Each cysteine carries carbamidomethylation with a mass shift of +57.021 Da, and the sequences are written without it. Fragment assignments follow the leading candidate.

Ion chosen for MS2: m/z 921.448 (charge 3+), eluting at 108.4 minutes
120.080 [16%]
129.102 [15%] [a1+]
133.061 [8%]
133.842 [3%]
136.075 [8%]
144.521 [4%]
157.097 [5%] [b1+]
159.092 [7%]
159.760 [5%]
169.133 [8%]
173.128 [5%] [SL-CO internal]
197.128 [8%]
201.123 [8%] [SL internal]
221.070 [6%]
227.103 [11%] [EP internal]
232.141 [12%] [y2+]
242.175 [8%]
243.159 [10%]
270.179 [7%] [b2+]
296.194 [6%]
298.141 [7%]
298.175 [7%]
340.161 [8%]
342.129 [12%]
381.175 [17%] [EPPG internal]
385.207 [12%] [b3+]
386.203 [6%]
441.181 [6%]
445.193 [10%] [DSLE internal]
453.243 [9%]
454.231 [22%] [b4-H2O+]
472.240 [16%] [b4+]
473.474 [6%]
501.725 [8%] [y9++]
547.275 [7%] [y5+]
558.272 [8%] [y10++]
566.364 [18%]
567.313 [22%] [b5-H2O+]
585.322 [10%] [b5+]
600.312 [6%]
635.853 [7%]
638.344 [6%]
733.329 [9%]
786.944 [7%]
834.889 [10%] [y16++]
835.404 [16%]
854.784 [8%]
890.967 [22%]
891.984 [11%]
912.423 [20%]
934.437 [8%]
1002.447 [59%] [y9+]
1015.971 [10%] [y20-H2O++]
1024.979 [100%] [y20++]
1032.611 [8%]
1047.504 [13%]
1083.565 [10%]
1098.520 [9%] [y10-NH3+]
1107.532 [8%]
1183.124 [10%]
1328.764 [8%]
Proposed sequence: (+43.01)-LLDSLEPPGEPGPSTNIPENDTVDGR, probability 40%

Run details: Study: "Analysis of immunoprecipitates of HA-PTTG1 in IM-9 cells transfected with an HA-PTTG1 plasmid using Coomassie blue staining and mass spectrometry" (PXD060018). Sample organism: Homo sapiens. Experimental condition: strain: IM-9; material: cells; genotype: overexpression of HA-PTTG1; treatment: anti-HA immunoprecipitation (bait HA-PTTG1); extract: anti-HA agarose immunoprecipitate, SDS-PAGE gel bands. The digesting enzyme was trypsin. Instrument: LTQ Orbitrap, HCD.